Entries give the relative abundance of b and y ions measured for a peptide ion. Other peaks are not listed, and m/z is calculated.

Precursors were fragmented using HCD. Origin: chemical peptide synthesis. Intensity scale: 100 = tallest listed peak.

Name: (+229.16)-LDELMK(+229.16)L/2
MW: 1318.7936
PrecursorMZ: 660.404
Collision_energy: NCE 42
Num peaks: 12
132.102 2 y1
343.254 100 b1
458.281 59 b2
489.360 23 y2
587.324 55 b3
594.857 7 b6^2
620.400 21 y3
700.408 36 b4
733.484 11 y4
831.448 19 b5
862.527 11 y5
977.554 12 y6

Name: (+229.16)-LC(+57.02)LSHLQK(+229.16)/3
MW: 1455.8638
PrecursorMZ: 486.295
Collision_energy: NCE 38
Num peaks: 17
252.671 2 y2^2
309.213 2 y3^2
343.254 19 b1
376.276 66 y1
377.742 14 y4^2
420.734 23 b5^2
477.276 5 b6^2
503.285 48 b2
504.334 100 y2
541.305 2 b7^2
557.816 2 y7^2
616.369 37 b3
617.418 58 y3
703.401 75 b4
754.477 5 y4
840.460 8 b5
953.544 1 b6

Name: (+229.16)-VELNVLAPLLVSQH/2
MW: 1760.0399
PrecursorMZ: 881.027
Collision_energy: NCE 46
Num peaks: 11
156.077 76 y1
284.135 1 y2
329.239 19 b1
371.167 7 y3
458.281 39 b2
470.236 2 y4
571.365 25 b3
685.408 100 b4
784.477 64 b5
897.561 27 b6
968.598 21 b7

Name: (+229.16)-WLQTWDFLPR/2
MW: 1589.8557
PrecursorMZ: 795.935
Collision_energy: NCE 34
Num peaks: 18
175.119 16 y1
272.172 21 y2
385.256 5 y3
416.250 34 b1
529.334 20 b2
532.324 100 y4
647.351 4 y5
657.392 18 b3
758.440 14 b4
833.430 6 y6
934.478 10 y7
944.519 5 b5
1059.546 57 b6
1062.537 14 y8
1175.621 24 y9
1206.615 14 b7
1319.699 10 b8
1416.751 3 b9

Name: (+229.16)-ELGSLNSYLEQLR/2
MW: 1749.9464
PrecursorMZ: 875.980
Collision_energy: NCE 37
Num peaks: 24
175.119 55 y1
288.203 10 y2
359.213 100 b1
416.262 39 y3
472.297 34 b2
529.318 23 b3
545.304 10 y4
616.350 36 b4
658.388 10 y5
729.434 25 b5
821.452 10 y6
843.477 27 b6
908.484 16 y7
930.509 35 b7
1022.527 19 y8
1093.573 29 b8
1135.611 12 y9
1206.657 15 b9
1222.643 12 y10
1279.664 41 y11
1335.699 16 b10
1392.748 44 y12
1463.758 7 b11
1576.842 12 b12